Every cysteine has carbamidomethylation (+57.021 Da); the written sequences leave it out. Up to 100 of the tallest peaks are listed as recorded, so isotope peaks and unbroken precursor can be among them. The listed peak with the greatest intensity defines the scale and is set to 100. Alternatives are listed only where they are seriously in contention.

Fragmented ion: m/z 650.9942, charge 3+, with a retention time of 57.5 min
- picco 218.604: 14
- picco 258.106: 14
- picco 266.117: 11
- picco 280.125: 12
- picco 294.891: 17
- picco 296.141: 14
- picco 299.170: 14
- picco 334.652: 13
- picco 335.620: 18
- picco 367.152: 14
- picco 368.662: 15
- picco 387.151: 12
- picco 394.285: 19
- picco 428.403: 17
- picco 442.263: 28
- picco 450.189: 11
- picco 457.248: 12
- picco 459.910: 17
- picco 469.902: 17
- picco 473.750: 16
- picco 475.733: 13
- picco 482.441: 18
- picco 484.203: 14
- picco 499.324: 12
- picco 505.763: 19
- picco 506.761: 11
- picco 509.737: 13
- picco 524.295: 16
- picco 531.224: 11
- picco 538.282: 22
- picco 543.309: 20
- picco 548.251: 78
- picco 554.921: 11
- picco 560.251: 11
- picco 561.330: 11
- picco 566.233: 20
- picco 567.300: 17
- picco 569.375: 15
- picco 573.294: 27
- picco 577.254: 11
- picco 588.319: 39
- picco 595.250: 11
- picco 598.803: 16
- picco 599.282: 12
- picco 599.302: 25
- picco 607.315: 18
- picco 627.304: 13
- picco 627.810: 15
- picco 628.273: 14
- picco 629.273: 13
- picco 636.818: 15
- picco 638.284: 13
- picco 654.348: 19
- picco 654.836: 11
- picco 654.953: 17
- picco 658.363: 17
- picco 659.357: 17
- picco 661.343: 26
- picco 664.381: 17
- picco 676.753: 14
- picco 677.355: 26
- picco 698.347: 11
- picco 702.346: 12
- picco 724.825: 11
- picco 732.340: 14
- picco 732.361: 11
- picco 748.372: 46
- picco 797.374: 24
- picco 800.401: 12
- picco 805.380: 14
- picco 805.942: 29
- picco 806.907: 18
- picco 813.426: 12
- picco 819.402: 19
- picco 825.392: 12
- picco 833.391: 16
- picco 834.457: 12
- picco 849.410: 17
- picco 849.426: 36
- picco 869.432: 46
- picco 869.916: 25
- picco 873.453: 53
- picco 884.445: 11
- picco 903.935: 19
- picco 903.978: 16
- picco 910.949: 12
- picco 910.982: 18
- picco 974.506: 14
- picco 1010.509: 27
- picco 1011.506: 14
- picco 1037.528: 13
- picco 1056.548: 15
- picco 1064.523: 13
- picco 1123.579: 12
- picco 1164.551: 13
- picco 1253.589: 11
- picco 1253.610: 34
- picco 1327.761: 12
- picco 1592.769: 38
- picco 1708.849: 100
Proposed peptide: LTAEKLMEWTSLQNMR [0.90]
Mods: none; Molecular formula: C84H139N23O26S2; Mass error: -4.9 ppm; Matched intensity: 16%; Bond coverage: 7 of 15; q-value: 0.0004; Order not fixed by the main ion series: L1-A3, E4-K5, L6-M7, E8-W9, Q13-R16
Matched peaks: 548.251 y4, 748.372 y6, 849.426 y7, 661.343 y5, 543.309 b5, 833.391 y13^2, 636.818 b11-H2O^2, 509.737 y8-NH3^2, 1164.551 y9, 910.949 y15-NH3^2, 531.224 y4-NH3, 266.117 y4-NH3^2

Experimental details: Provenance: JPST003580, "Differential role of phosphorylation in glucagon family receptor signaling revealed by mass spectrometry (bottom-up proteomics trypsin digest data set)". The sample comes from Homo sapiens. Sample details: strain: FreeStyle 293-F; material: cells; treatment: vehicle (DMSO); time: 10 min. Digestion was done with trypsin.